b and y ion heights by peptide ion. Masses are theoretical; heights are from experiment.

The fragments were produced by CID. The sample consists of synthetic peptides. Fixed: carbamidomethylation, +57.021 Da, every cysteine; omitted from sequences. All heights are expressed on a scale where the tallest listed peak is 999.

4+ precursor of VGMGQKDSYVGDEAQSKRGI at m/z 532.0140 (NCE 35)
(157.097, 21) "b_2"
(158.445, 1) "y_4 3+"
(173.116, 14) "y_3 2+"
(187.455, 6) "y_5 3+"
(189.123, 5) "y_2"
(230.142, 4) "y_6 3+"
(237.163, 8) "y_4 2+"
(253.821, 3) "y_7 3+"
(288.138, 22) "b_3"
(296.835, 9) "y_8 3+"
(301.160, 3) "b_6 2+"
(335.177, 3) "y_9 3+"
(345.159, 68) "b_4"
(345.224, 68) "y_3"
(354.184, 17) "y_10 3+"
(358.673, 26) "b_7 2+"
(380.227, 143) "y_7 2+"
(387.207, 252) "y_11 3+"
(402.189, 33) "b_8 2+"
(441.561, 63) "y_12 3+"
(444.749, 473) "y_8 2+"
(470.572, 168) "y_13 3+"
(473.218, 119) "b_5"
(473.319, 119) "y_4"
(483.721, 221) "b_9 2+"
(502.262, 106) "y_9 2+"
(508.914, 29) "y_14 3+"
(551.613, 32) "y_15 3+"
(560.352, 77) "y_5"
(561.766, 50) "b_11 2+"
(580.307, 999) "y_11 2+"
(594.277, 75) "b_17 3+"
(594.299, 75) "y_16 3+"
(601.313, 34) "b_6"
(613.306, 332) "y_17 3+"
(619.280, 38) "b_12 2+"
(646.311, 10) "b_18 3+"
(656.986, 321) "y_18 3+"
(661.839, 149) "y_12 2+"
(665.318, 25) "b_19 3+"
(675.993, 515) "y_19 3+"
(683.801, 47) "b_13 2+"
(688.410, 66) "y_6"
(705.355, 72) "y_13 2+"
(716.340, 29) "b_7"
(719.319, 13) "b_14 2+"
(759.447, 27) "y_7"
(762.868, 30) "y_14 2+"
(783.349, 2) "b_15 2+"
(803.372, 47) "b_8"
(826.865, 15) "b_16 2+"
(826.916, 15) "y_15 2+"
(888.490, 6) "y_8"
(919.456, 7) "y_17 2+"
(966.435, 145) "b_9"
(1003.517, 1) "y_9"
(1065.503, 3) "b_10"
(1159.607, 1) "y_11"

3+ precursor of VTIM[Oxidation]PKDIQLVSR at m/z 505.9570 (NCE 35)
(175.119, 16) "y_1"
(181.113, 6) "y_3 2+"
(201.123, 160) "b_2"
(237.655, 30) "y_4 2+"
(262.151, 99) "y_2"
(301.685, 29) "y_5 2+"
(314.207, 27) "b_3"
(343.699, 16) "b_6 2+"
(358.227, 26) "y_6 2+"
(361.219, 356) "y_3"
(401.212, 30) "b_7 2+"
(415.740, 11) "y_7 2+"
(457.754, 55) "b_8 2+"
(461.243, 318) "b_4"
(474.303, 571) "y_4"
(479.788, 29) "y_8 2+"
(521.784, 176) "b_9 2+"
(528.314, 999) "y_9 2+"
(558.296, 8) "b_5"
(578.326, 186) "b_10 2+"
(601.832, 490) "y_10 2+"
(602.362, 573) "y_5"
(627.860, 35) "b_11 2+"
(658.374, 953) "y_11 2+"
(671.376, 16) "b_12 2+"
(686.391, 15) "b_6"
(708.898, 673) "y_12 2+"
(801.417, 51) "b_7"
(830.473, 27) "y_7"
(914.502, 53) "b_8"
(958.568, 1) "y_8"
(1042.560, 42) "b_9"
(1055.621, 25) "y_9"
(1155.644, 5) "b_10"

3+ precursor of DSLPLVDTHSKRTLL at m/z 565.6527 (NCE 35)
(203.066, 7) "b_2"
(245.186, 1) "y_2"
(316.150, 14) "b_3"
(346.234, 1) "y_3"
(359.235, 1) "y_6 2+"
(413.203, 2) "b_4"
(427.764, 1) "y_7 2+"
(478.288, 15) "y_8 2+"
(502.335, 1) "y_4"
(526.287, 2) "b_5"
(533.264, 1) "b_10 2+"
(535.801, 14) "y_9 2+"
(585.336, 16) "y_10 2+"
(597.312, 1) "b_11 2+"
(625.356, 7) "b_6"
(630.430, 1) "y_5"
(641.878, 23) "y_11 2+"
(690.404, 999) "y_12 2+"
(717.462, 1) "y_6"
(740.383, 1) "b_7"
(746.946, 63) "y_13 2+"
(782.428, 4) "b_14 2+"
(790.462, 2) "y_14 2+"
(841.430, 1) "b_8"
(854.521, 1) "y_7"
(955.568, 1) "y_8"
(978.489, 1) "b_9"
(1070.595, 1) "y_9"

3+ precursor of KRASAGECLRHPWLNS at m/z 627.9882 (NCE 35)
(220.093, 44) "y_2"
(222.140, 4) "b_4 2+"
(285.203, 45) "b_2"
(286.169, 9) "b_6 2+"
(333.177, 42) "y_3"
(356.240, 10) "b_3"
(377.188, 12) "y_6 2+"
(430.706, 40) "b_8 2+"
(443.272, 13) "b_4"
(455.238, 45) "y_7 2+"
(487.248, 52) "b_9 2+"
(511.780, 171) "y_8 2+"
(514.310, 45) "b_5"
(565.298, 463) "b_10 2+"
(571.331, 297) "b_6"
(591.795, 253) "y_9 2+"
(616.309, 999) "y_5"
(633.828, 416) "b_11 2+"
(656.317, 39) "y_10 2+"
(682.354, 111) "b_12 2+"
(700.374, 92) "b_7"
(720.346, 27) "y_12 2+"
(753.368, 91) "y_6"
(775.394, 956) "b_13 2+"
(799.381, 72) "y_14 2+"
(831.936, 924) "b_14 2+"
(860.404, 21) "b_8"
(877.431, 235) "y_15 2+"
(888.957, 54) "b_15 2+"
(909.469, 28) "y_7"
(973.488, 29) "b_9"
(1022.553, 25) "y_8"
(1129.589, 17) "b_10"
(1182.584, 6) "y_9"
(1266.648, 1) "b_11"

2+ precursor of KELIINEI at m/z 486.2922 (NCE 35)
(258.145, 290) "b_2"
(261.145, 84) "y_2"
(299.202, 19) "b_5 2+"
(356.224, 64) "b_6 2+"
(371.229, 251) "b_3"
(375.187, 556) "y_3"
(420.745, 558) "b_7 2+"
(484.313, 1) "b_4"
(597.397, 999) "b_5"
(601.356, 117) "y_5"
(711.440, 242) "b_6"
(714.440, 22) "y_6"
(840.483, 655) "b_7"
(843.482, 3) "y_7"

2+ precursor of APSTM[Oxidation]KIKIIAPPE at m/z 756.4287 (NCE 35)
(245.113, 157) "y_2"
(256.129, 3) "b_3"
(342.166, 774) "y_3"
(357.177, 9) "b_4"
(373.199, 2) "b_7 2+"
(384.237, 6) "y_7 2+"
(413.203, 124) "y_4"
(440.779, 3) "y_8 2+"
(504.212, 17) "b_5"
(504.826, 6) "y_9 2+"
(526.287, 15) "y_5"
(550.331, 25) "b_10 2+"
(578.344, 21) "y_10 2+"
(585.849, 50) "b_11 2+"
(628.868, 52) "y_11 2+"
(632.307, 34) "b_6"
(634.376, 236) "b_12 2+"
(639.371, 33) "y_6"
(672.384, 90) "y_12 2+"
(682.902, 107) "b_13 2+"
(720.910, 66) "y_13 2+"
(745.391, 24) "b_7"
(767.466, 48) "y_7"
(873.486, 34) "b_8"
(880.550, 51) "y_8"
(986.570, 51) "b_9"
(1008.645, 31) "y_9"
(1099.654, 315) "b_10"
(1155.681, 13) "y_10"
(1170.692, 999) "b_11"
(1256.728, 9) "y_11"
(1267.744, 19) "b_12"
(1343.760, 12) "y_12"
(1364.797, 2) "b_13"

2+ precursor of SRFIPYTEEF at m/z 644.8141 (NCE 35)
(244.140, 9) "b_2"
(295.129, 37) "y_2"
(301.176, 1) "b_5 2+"
(382.708, 1) "b_6 2+"
(391.209, 13) "b_3"
(424.171, 27) "y_3"
(433.232, 5) "b_7 2+"
(497.753, 62) "b_8 2+"
(504.293, 999) "b_4"
(525.219, 55) "y_4"
(562.275, 485) "b_9 2+"
(601.298, 21) "y_9 2+"
(601.346, 21) "b_5"
(688.282, 13) "y_5"
(764.409, 117) "b_6"
(785.335, 795) "y_6"
(865.457, 102) "b_7"
(898.419, 6) "y_7"
(994.499, 161) "b_8"
(1045.488, 13) "y_8"
(1123.542, 138) "b_9"
(1201.589, 1) "y_9"

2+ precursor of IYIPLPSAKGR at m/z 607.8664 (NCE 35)
(175.119, 5) "y_1"
(232.140, 5) "y_2"
(277.155, 358) "b_2"
(308.182, 78) "y_6 2+"
(360.235, 8) "y_3"
(364.724, 9) "y_7 2+"
(390.239, 89) "b_3"
(413.251, 455) "y_8 2+"
(431.272, 11) "y_4"
(469.793, 394) "y_9 2+"
(487.292, 28) "b_4"
(492.300, 7) "b_9 2+"
(518.305, 20) "y_5"
(551.324, 34) "y_10 2+"
(600.376, 18) "b_5"
(615.357, 228) "y_6"
(697.428, 3) "b_6"
(728.441, 25) "y_7"
(784.460, 3) "b_7"
(825.494, 999) "y_8"
(855.497, 5) "b_8"
(938.578, 56) "y_9"
(983.592, 4) "b_9"
(1040.614, 7) "b_10"
(1101.641, 3) "y_10"

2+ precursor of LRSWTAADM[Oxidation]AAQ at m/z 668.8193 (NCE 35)
(218.114, 63) "y_2"
(270.192, 47) "b_2"
(289.151, 35) "y_3"
(357.224, 23) "b_3"
(358.198, 2) "b_6 2+"
(393.716, 1) "b_7 2+"
(436.186, 83) "y_4"
(524.748, 36) "b_9 2+"
(543.304, 179) "b_4"
(551.213, 290) "y_5"
(560.266, 155) "b_10 2+"
(595.785, 445) "b_11 2+"
(612.277, 11) "y_11 2+"
(622.250, 157) "y_6"
(644.352, 213) "b_5"
(693.287, 156) "y_7"
(715.389, 246) "b_6"
(786.426, 418) "b_7"
(794.335, 151) "y_8"
(901.453, 191) "b_8"
(980.414, 19) "y_9"
(1048.488, 145) "b_9"
(1067.446, 99) "y_10"
(1119.525, 338) "b_10"
(1190.562, 999) "b_11"
(1223.547, 1) "y_11"

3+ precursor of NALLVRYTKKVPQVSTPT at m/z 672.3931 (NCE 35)
(186.087, 1) "b_2"
(217.118, 82) "y_2"
(299.171, 22) "b_3"
(318.166, 14) "y_3"
(334.216, 1) "b_6 2+"
(405.198, 2) "y_4"
(412.255, 9) "b_4"
(415.748, 1) "b_7 2+"
(466.272, 2) "b_8 2+"
(478.774, 1) "y_9 2+"
(504.266, 2) "y_5"
(511.324, 3) "b_5"
(530.319, 9) "b_9 2+"
(542.822, 4) "y_10 2+"
(593.346, 4) "y_11 2+"
(594.367, 52) "b_10 2+"
(632.325, 15) "y_6"
(643.901, 84) "b_11 2+"
(667.425, 1) "b_6"
(692.427, 7) "b_12 2+"
(729.378, 26) "y_7"
(752.928, 6) "y_13 2+"
(756.456, 15) "b_13 2+"
(802.462, 24) "y_14 2+"
(805.991, 118) "b_14 2+"
(828.446, 8) "y_8"
(830.488, 4) "b_7"
(849.507, 99) "b_15 2+"
(859.004, 62) "y_15 2+"
(900.031, 999) "b_16 2+"
(915.546, 67) "y_16 2+"
(931.536, 8) "b_8"
(948.557, 8) "b_17 2+"
(951.065, 4) "y_17 2+"
(956.541, 10) "y_9"
(1059.631, 16) "b_9"
(1084.636, 2) "y_10"
(1187.726, 1) "b_10"
(1286.794, 3) "b_11"
(1348.747, 1) "y_12"
(1717.001, 1) "y_15"

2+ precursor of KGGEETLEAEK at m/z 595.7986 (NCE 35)
(186.124, 7) "b_2"
(243.145, 12) "b_3"
(251.119, 2) "b_5 2+"
(276.155, 58) "y_2"
(295.163, 5) "y_5 2+"
(345.687, 6) "y_6 2+"
(347.193, 284) "y_3"
(358.185, 15) "b_7 2+"
(372.188, 35) "b_4"
(410.208, 8) "y_7 2+"
(422.706, 41) "b_8 2+"
(458.225, 71) "b_9 2+"
(474.730, 26) "y_8 2+"
(476.235, 94) "y_4"
(501.230, 57) "b_5"
(503.240, 31) "y_9 2+"
(589.319, 59) "y_5"
(602.278, 11) "b_6"
(690.367, 182) "y_6"
(715.362, 102) "b_7"
(819.409, 158) "y_7"
(844.405, 392) "b_8"
(915.442, 250) "b_9"
(948.452, 54) "y_8"
(1005.474, 163) "y_9"
(1044.484, 495) "b_10"
(1062.495, 999) "y_10"

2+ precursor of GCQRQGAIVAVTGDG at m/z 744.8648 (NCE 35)
(248.088, 8) "y_3"
(346.118, 7) "b_3"
(349.135, 340) "y_4"
(436.214, 23) "b_8 2+"
(448.204, 178) "y_5"
(485.748, 107) "b_9 2+"
(502.219, 74) "b_4"
(519.241, 364) "y_6"
(521.267, 372) "b_10 2+"
(570.801, 849) "b_11 2+"
(572.309, 127) "y_12 2+"
(618.309, 286) "y_7"
(621.325, 667) "b_12 2+"
(630.278, 135) "b_5"
(636.339, 73) "y_13 2+"
(649.835, 112) "b_13 2+"
(687.299, 66) "b_6"
(707.349, 562) "b_14 2+"
(716.354, 67) "y_14 2+"
(731.393, 70) "y_8"
(758.336, 138) "b_7"
(802.430, 24) "y_9"
(859.452, 44) "y_10"
(871.420, 527) "b_8"
(970.489, 999) "b_9"
(987.511, 27) "y_11"
(1041.526, 453) "b_10"
(1140.594, 970) "b_11"
(1143.612, 21) "y_12"
(1241.642, 14) "b_12"
(1271.670, 4) "y_13"
(1298.663, 4) "b_13"